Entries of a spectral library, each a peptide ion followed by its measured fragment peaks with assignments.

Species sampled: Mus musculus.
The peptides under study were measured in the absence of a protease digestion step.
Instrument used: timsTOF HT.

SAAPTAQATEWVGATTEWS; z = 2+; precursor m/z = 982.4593
275.100, int 303
292.129, int 785 (y2)
421.173, int 369 (y3)
442.199, int 252
443.192, int 145
460.204, int 250
499.250, int 161 (b6)
518.227, int 181 (internal-TTEW)
522.222, int 530 (y4)
541.263, int 195
610.283, int 174 (b7-17)
623.266, int 673 (y5)
627.311, int 347 (b7)
628.276, int 305
646.281, int 202
647.282, int 217
681.330, int 195 (b8-17)
698.336, int 136
698.351, int 298 (b8)
699.327, int 164
699.346, int 398
722.362, int 169
745.361, int 323
751.328, int 999 (y7)
754.368, int 398
799.400, int 316 (b9)
827.889, int 139
828.893, int 141
850.393, int 637 (y8)
871.887, int 198
891.488, int 160
910.422, int 194 (b10-18)
926.551, int 137
928.424, int 225
928.445, int 435 (b10)
934.781, int 154
960.713, int 154
970.518, int 137
972.534, int 175
973.453, int 317 (prec-18^2+)
974.541, int 148
980.124, int 133
980.282, int 198
980.475, int 144
984.304, int 154
984.477, int 677
984.522, int 141
984.739, int 169
985.100, int 164
985.497, int 163
986.398, int 163
986.933, int 173
988.933, int 140
1036.475, int 205 (y9)
1036.748, int 136
1037.465, int 303
1038.492, int 186
1039.523, int 136
1087.813, int 135
1098.489, int 150
1114.515, int 410 (b11)
1152.768, int 152
1153.378, int 147
1213.595, int 439 (b12)
Match confidence: very high

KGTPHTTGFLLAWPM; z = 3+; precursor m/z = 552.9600
247.109, int 999 (y2)
289.067, int 78
338.582, int 107
339.064, int 97
359.207, int 105
385.112, int 92
390.705, int 130 (b8^2+)
399.245, int 87
401.592, int 167
401.600, int 86
406.396, int 82
450.239, int 186
460.129, int 118
464.233, int 253 (b9^2+)
464.246, int 102
471.514, int 79
478.126, int 82
481.940, int 76
482.119, int 99
482.759, int 122
512.269, int 81 (b10-17^2+)
512.280, int 118
520.782, int 734 (b10^2+)
521.281, int 868 (b5)
525.322, int 77
532.291, int 89
534.319, int 134
536.128, int 103
539.219, int 79
539.583, int 114
541.104, int 85
546.467, int 120
547.990, int 110
549.962, int 89
564.828, int 76
566.719, int 83
568.317, int 80 (b11-18^2+)
568.820, int 102 (b11-17^2+)
575.334, int 141
577.325, int 451 (b11^2+)
583.853, int 81
599.340, int 76
602.836, int 80
603.834, int 253 (b12-18^2+)
611.286, int 81
612.826, int 86
612.843, int 502 (b12^2+)
619.322, int 96
630.175, int 89
631.367, int 81
632.176, int 205
642.038, int 86
648.189, int 292
650.186, int 739
665.129, int 84
670.362, int 91
685.418, int 84
706.380, int 130
706.395, int 85
797.133, int 85
808.395, int 87
925.862, int 79
928.462, int 100
1040.552, int 138 (b10)
Match confidence: very high

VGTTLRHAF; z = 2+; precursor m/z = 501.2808
240.131, int 99 (b3-18)
242.109, int 121
250.156, int 112
299.683, int 94
311.211, int 149
346.204, int 126
351.703, int 96
355.207, int 116
360.218, int 393
369.227, int 401
372.708, int 126 (y6^2+)
374.181, int 145 (y3)
380.715, int 104
383.219, int 182 (b7^2+)
383.719, int 240
397.221, int 127
404.742, int 408
409.734, int 116 (b8-18^2+)
414.229, int 112 (y7-18^2+)
414.732, int 127
418.740, int 585 (b8^2+)
419.250, int 111
423.228, int 111
423.238, int 702 (y7^2+)
423.249, int 231
427.746, int 385
428.255, int 158
442.249, int 96
442.727, int 147
442.738, int 201 (y8-18^2+)
443.241, int 287
444.287, int 117
451.745, int 491 (y8^2+)
460.762, int 215
462.744, int 119
472.290, int 96 (internal-TTLR)
483.268, int 258
484.256, int 144
488.130, int 94
490.257, int 124
492.276, int 431 (prec-18^2+)
508.307, int 99
530.273, int 172
530.279, int 144 (y4)
530.294, int 117
531.309, int 104
582.343, int 99
597.353, int 142
628.376, int 111 (b6)
643.367, int 451 (y5)
646.389, int 101
666.366, int 305
699.391, int 107
699.416, int 147
744.412, int 677 (y6)
765.435, int 157 (b7)
765.452, int 102
766.428, int 157
813.973, int 99
845.430, int 99
845.441, int 117
846.464, int 147
902.482, int 999 (y8)
902.504, int 180
Match confidence: very high

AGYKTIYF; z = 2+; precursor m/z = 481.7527
244.652, int 170
284.125, int 147
292.165, int 153 (internal-YK)
298.673, int 106
303.681, int 98
303.687, int 183
327.063, int 129
329.149, int 427 (y2)
341.648, int 109
344.112, int 103
347.114, int 112
347.204, int 106
349.197, int 103
363.705, int 109
365.181, int 110
375.198, int 256
375.206, int 114
382.591, int 141
385.716, int 104
397.987, int 137
407.731, int 128
420.224, int 490 (b4)
424.249, int 109
427.195, int 165
450.235, int 214 (internal-GYKT)
455.166, int 106
461.278, int 106
478.301, int 146
485.253, int 474
489.296, int 137
503.267, int 116 (b5-18)
506.297, int 106 (internal-YKTI)
521.272, int 999 (b5)
522.619, int 146
546.319, int 141
551.257, int 103
564.325, int 171
572.323, int 156
574.298, int 110
580.087, int 107
595.291, int 147
606.349, int 106
606.358, int 147 (a6)
616.347, int 959 (b6-18)
616.366, int 149
621.302, int 153
634.357, int 929 (b6)
635.350, int 106
639.315, int 125
639.335, int 100
642.352, int 168
651.309, int 97
655.376, int 106
671.365, int 113
672.380, int 171
684.333, int 290
704.233, int 98
769.428, int 170 (a7)
779.404, int 122 (b7-18)
782.424, int 109
797.421, int 902 (b7)
799.418, int 106
833.418, int 113
891.478, int 119
Match confidence: very high